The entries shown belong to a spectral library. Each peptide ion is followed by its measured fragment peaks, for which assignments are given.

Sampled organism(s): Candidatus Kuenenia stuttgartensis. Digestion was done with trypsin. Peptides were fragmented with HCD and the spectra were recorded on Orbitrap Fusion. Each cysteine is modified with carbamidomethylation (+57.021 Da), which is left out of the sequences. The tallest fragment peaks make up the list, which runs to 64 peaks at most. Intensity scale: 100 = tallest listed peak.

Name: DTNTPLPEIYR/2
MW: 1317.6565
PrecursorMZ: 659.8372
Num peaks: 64
120.081 4
129.103 13
136.076 5 Imm-Y
141.103 5
147.114 8
157.682 4
160.043 11
169.098 8
171.048 4
171.077 4
175.120 6 y_1
176.021 8
178.054 61
180.050 4
181.007 4
183.150 4
189.088 6 a_2
193.098 35
199.072 5 b_2-H2O
210.026 21
216.099 10
217.083 7 b_2
230.115 6
245.129 4
246.081 5
260.198 4
262.058 4
270.983 9
290.151 4
293.115 4
294.030 8
294.182 5
301.121 5
313.115 6 b_3-H2O
318.146 6
331.126 4 b_3
332.198 5
343.235 7
353.068 4
387.153 4
414.164 4 b_4-H2O
432.174 9 b_4
465.752 8
509.205 6
542.796 7 y_9-H2O++
599.354 7
606.836 4
607.338 5
622.290 5
671.307 4
677.365 34 y_5
712.439 8
762.407 18
790.449 6 y_6
818.436 4
822.406 5
833.446 4
887.503 100 y_7
930.497 33
988.552 9 y_8
1001.534 14
1026.490 4
1098.588 15
1191.575 9
How sure: 99%

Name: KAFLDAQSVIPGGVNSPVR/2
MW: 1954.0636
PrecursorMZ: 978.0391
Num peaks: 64
123.809 5
123.873 5
123.950 5
129.103 5
131.425 5
131.494 5
131.561 5
131.574 6
139.761 6
139.864 5
139.924 6
139.929 5
147.867 5
148.925 5
149.005 5
149.089 5
149.101 6
159.016 6
159.198 6
159.205 5
170.173 6
170.306 5
170.364 7
178.054 38
182.547 5
182.747 5
182.754 6
196.322 5
196.539 6
200.141 7 b_2
210.026 13
211.716 5
211.945 6
211.954 5
228.135 5
228.993 5
229.180 5
229.246 5
248.560 5
260.042 6
270.838 5
296.012 5
296.027 5
324.867 5
324.884 5
358.177 5
460.293 5 b_4
554.332 6
568.347 5
575.322 14 b_5
646.359 7 b_6
774.418 8 b_7
882.483 100 y_9
932.524 5 a_9
960.520 15 b_9
969.533 8 parent-NH3++
995.567 31 y_10
1073.604 29 b_10
1094.635 14 y_11
1181.668 29 y_12
1309.727 14 y_13
1380.765 17 y_14
1495.793 15 y_15
1608.876 6 y_16
How sure: 99%